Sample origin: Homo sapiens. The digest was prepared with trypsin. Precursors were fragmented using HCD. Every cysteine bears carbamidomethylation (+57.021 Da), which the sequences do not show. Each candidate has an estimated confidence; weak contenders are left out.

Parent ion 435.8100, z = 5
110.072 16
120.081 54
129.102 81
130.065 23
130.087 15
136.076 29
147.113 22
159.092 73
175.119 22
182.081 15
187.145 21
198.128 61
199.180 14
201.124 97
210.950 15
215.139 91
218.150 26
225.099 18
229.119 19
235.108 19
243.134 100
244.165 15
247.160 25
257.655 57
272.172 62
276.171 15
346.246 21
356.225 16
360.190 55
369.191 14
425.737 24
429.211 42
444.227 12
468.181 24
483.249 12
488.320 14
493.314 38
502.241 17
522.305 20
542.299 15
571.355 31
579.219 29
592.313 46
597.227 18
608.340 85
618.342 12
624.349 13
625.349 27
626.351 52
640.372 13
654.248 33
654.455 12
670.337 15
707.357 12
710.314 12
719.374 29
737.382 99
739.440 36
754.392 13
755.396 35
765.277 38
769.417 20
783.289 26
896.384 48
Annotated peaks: [(147.113, "y1"), (218.150, "y2"), (346.246, "y3"), (493.314, "y4"), (247.160, "y4++"), (608.340, "y5"), (737.382, "y6"), (369.191, "y6++"), (425.737, "y7++"), (483.249, "y8++"), (243.134, "b2"), (429.211, "b3"), (542.299, "b4"), (129.102, "y1-H2O"), (130.087, "y1-NH3"), (201.124, "y2-NH3"), (719.374, "y6-H2O"), (360.190, "y6-H2O++"), (215.139, "a2"), (225.099, "SH internal"), (229.119, "DI internal"), (276.171, "FK internal"), (110.072, "imm(H)"), (120.081, "imm(F)"), (159.092, "imm(W)")]
Best hit: IEWLESHQ(+0.98)DADIEDFKAK, probability 0.80; alternatively IEWLESHQDADIEDFKAK picked at isotope +1, probability 0.15
The 1 Da shift has two readings: isotope or deamidation.
Protein: Endoplasmic reticulum chaperone BiP (HSPA5, P11021); Residues: 602-619